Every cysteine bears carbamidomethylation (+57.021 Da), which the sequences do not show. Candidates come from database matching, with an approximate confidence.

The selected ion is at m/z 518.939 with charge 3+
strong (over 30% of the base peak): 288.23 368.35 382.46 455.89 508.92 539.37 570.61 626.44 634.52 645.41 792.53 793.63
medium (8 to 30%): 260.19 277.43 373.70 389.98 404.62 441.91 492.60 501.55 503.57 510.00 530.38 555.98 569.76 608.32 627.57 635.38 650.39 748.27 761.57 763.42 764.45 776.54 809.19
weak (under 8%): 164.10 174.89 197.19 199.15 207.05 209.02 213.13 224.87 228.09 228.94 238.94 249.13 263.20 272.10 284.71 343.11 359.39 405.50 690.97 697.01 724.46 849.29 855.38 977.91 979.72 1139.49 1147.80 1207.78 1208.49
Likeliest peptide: no reliable match
Measured neutral mass: 1553.795 Da

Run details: Sample source (organism): Homo sapiens. Protease for the digest: trypsin. MS2 resolution: low (0.5 m/z tolerance).